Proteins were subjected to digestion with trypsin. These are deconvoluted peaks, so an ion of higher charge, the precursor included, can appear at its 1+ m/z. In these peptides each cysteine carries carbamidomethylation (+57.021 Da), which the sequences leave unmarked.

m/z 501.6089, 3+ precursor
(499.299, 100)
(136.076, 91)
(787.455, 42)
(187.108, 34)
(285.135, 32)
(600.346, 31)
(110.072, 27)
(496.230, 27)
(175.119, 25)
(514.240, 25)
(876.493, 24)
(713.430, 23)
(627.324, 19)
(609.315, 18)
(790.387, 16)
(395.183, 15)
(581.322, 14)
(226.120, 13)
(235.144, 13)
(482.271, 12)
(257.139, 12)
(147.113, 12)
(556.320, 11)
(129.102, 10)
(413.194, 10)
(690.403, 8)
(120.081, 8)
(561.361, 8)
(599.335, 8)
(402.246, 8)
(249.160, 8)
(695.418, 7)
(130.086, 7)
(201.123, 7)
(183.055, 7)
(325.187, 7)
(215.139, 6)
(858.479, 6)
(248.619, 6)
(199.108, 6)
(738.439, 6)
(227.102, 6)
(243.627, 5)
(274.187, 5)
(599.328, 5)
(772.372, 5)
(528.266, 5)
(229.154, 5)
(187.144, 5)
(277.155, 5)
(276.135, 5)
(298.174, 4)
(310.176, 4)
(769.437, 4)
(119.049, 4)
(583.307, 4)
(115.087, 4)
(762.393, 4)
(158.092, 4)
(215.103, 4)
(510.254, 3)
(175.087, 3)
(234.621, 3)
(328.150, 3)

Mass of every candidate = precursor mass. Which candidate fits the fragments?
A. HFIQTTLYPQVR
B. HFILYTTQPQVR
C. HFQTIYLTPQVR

HFQTIYLTPQVR, listed as C. Ion matches (b and y): 7 for A, 5 for B and 12 for C.

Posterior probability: 0.99
Peak annotations: 175.119 y1; 274.187 y2; 402.246 y3; 499.299 y4; 600.346 y5; 713.430 y6; 876.493 y7; 285.135 b2; 413.194 b3; 514.240 b4; 627.324 b5; 790.387 b6; 158.092 y1-NH3; 482.271 y4-NH3; 695.418 y6-H2O; 858.479 y7-H2O; 395.183 b3-H2O; 496.230 b4-H2O; 248.619 b4-H2O++; 609.315 b5-H2O; 772.372 b6-H2O; 257.139 a2; 599.328 a5; 762.393 a6; 187.144 internal TI-CO; 199.108 internal TP; 215.139 internal TI; 226.120 internal PQ; 249.160 internal IY-CO; 276.135 internal FQ; 277.155 internal IY; 325.187 internal PQV; 110.072 H immonium; 120.081 F immonium; 136.076 Y immonium